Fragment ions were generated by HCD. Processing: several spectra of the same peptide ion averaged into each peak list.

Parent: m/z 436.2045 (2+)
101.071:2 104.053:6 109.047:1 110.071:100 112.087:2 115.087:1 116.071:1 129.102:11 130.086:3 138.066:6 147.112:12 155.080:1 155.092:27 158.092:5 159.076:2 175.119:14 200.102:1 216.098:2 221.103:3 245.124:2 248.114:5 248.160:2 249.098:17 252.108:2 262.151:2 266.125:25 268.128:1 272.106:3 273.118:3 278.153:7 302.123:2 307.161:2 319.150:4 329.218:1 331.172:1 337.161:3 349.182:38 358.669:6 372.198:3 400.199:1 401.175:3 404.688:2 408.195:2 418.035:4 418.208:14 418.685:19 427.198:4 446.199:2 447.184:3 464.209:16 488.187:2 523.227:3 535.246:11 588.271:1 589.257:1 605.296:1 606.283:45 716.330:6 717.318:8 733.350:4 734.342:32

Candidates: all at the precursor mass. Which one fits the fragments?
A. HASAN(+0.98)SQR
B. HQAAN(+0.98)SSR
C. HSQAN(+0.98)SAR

Option B, HQAAN(+0.98)SSR. How many b and y ions match? 2 for A, 12 for B and 2 for C.

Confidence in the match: 99%
Fragment annotation: 101.071 = imm(Q); 110.071 = imm(H); 112.087 = imm(R-NH3); 158.092 = y(1)-NH3; 175.119 = y(1); 200.102 = internal-QA; 245.124 = y(2)-NH3; 248.114 = b(2)-H2O; 249.098 = b(2)-NH3; 262.151 = y(2); 266.125 = b(2); 268.128 = y(5)^2; 319.150 = b(3)-H2O; 331.172 = y(3)-H2O; 337.161 = b(3); 349.182 = y(3); 358.669 = y(7)-H2O^2; 408.195 = b(4); 427.198 = precursor-H2O^2; 446.199 = y(4)-H2O; 447.184 = y(4)-NH3; 464.209 = y(4); 523.227 = b(5); 535.246 = y(5); 588.271 = y(6)-H2O; 589.257 = y(6)-NH3; 606.283 = y(6); 716.330 = y(7)-H2O; 717.318 = y(7)-NH3; 734.342 = y(7)